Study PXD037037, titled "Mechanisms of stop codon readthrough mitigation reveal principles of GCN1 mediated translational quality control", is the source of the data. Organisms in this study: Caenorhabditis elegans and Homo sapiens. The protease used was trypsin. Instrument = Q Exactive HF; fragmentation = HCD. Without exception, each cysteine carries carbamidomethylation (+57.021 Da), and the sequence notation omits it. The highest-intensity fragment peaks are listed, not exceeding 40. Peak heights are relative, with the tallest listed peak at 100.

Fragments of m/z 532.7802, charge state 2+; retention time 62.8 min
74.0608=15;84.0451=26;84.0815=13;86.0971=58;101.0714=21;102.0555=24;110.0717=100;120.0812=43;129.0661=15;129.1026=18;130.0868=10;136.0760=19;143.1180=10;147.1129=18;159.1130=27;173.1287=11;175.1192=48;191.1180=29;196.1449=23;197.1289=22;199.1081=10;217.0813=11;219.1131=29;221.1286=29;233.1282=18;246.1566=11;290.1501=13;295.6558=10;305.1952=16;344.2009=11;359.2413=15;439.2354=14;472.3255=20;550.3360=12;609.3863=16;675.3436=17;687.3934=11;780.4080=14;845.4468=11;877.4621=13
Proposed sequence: TFEHYLVR
Probability: 0.90
Modified residues: none
Monoisotopic mass: 1063.5451 Da
Error: +0.7 ppm
Share of listed intensity explained: 47%
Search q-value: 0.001
Source protein: FERM domain-containing protein (tln-1, G5EGK1)
Protein positions: 68-75
Measured neutral mass: 1063.546 Da
Order taken from the database: T1-E3, Y5-V7
Marked peaks:
74.0608=15 a1;84.0451=26 imm(E-H2O);84.0815=13 none;86.0971=58 imm(L/I);101.0714=21 none;102.0555=24 imm(E);110.0717=100 imm(H);120.0812=43 imm(F);129.0661=15 none;129.1026=18 none;130.0868=10 none;136.0760=19 imm(Y);143.1180=10 none;147.1129=18 none;159.1130=27 none;173.1287=11 none;175.1192=48 y1;191.1180=29 none;196.1449=23 none;197.1289=22 none;199.1081=10 none;217.0813=11 none;219.1131=29 none;221.1286=29 a2;233.1282=18 none;246.1566=11 none;290.1501=13 none;295.6558=10 none;305.1952=16 none;344.2009=11 y5²⁺;359.2413=15 none;439.2354=14 none;472.3255=20 none;550.3360=12 y4;609.3863=16 none;675.3436=17 none;687.3934=11 y5;780.4080=14 none;845.4468=11 none;877.4621=13 none